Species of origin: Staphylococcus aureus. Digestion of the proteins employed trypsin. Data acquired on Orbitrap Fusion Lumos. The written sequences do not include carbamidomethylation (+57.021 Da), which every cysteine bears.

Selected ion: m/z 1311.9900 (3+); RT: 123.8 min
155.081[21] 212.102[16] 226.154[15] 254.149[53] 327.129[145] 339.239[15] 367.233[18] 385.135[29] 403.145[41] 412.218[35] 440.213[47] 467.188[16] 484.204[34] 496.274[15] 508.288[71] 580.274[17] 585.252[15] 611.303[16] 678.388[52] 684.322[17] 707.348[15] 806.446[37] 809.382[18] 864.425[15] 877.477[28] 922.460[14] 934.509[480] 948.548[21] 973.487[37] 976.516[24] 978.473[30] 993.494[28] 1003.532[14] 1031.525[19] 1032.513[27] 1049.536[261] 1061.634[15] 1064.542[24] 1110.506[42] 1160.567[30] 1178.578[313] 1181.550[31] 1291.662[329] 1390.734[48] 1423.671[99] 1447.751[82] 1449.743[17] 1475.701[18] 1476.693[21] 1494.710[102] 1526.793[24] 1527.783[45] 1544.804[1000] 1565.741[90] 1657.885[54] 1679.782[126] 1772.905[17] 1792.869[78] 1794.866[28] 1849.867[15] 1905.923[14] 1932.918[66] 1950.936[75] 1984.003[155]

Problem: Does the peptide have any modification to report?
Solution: Yes, it has deamidation on N30.

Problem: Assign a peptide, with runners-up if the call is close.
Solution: DADTVTVDGVHAELAANIGTPNDLPGVIEN(+0.98)GAQGIGLYR [0.99]

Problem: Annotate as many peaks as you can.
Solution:
508.288,y4
678.388,y6
806.446,y7
877.477,y8
934.509,y9
1049.536,y10
1178.578,y11
1291.662,y12
1390.734,y13
1447.751,y14
1544.804,y15
1657.885,y16
1772.905,y17
1984.003,y19
403.145,b4
1110.506,b11
1181.550,b12
1423.671,b14
1494.710,b15
1565.741,b16
1679.782,b17
1792.869,b18
1950.936,b20
1032.513,y10-NH3
1160.567,y11-H2O
1526.793,y15-H2O
1527.783,y15-NH3
385.135,b4-H2O
484.204,b5-H2O
585.252,b6-H2O
684.322,b7-H2O
1476.693,b15-H2O
1932.918,b20-H2O
155.081,int PG
212.102,int PN
254.149,int PGV
327.129,int PND
367.233,int LPGV
440.213,int PNDL
496.274,int PGVIE
611.303,int PGVIEN(+0.98)

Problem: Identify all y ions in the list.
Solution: y4, y6, y7, y8, y9, y10, y11, y12, y13, y14, y15, y16, y17 and y19.

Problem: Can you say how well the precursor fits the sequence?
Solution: The error is +2.3 ppm, given a calculated m/z of 1311.9870.